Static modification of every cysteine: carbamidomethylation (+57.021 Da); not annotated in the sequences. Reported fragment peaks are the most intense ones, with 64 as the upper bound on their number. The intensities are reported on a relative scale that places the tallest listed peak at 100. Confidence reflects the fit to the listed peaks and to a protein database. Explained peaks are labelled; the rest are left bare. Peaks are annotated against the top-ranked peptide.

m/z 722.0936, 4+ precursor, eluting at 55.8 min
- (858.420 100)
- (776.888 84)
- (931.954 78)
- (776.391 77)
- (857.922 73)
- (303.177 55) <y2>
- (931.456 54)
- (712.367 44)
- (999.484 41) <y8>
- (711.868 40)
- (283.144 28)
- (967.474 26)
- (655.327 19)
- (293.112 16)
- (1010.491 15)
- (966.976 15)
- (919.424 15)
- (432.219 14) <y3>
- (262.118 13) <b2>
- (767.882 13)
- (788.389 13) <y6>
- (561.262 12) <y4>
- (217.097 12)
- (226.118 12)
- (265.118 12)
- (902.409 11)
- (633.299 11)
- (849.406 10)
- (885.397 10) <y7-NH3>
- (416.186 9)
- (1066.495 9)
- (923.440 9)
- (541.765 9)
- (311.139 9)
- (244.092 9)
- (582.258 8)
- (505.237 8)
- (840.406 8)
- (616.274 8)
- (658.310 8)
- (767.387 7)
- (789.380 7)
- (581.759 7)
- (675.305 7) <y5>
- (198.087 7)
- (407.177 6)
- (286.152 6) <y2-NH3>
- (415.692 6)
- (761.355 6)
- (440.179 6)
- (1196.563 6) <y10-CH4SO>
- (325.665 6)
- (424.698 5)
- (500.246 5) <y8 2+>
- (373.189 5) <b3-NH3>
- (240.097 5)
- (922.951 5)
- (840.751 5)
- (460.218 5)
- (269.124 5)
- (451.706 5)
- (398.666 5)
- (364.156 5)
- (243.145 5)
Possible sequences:
#1 FNKEQQNAFYEILNM(+15.99)PNLNEEQR (90%)
Mods: oxidation on M15; Formula: C125H189N35O42S; Calculated mass: 2884.3450 Da; Share of listed intensity explained: 16%; Bond coverage: 7 of 22; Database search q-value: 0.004; From protein: Immunoglobulin G-binding protein A (spa, P38507); Residues: 158-180; Termini: one end was not made by the enzyme

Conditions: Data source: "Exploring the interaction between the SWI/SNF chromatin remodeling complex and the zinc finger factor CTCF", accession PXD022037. The sample under study is from Homo sapiens. Experimental condition: strain: WiT49; material: cell lysate immunoprecipitate; genotype: CTCF overexpression; treatment: anti-CTCF immunoprecipitation; lysate pretreatment: none. Digested with trypsin. Run on Q Exactive HF, fragmented with HCD.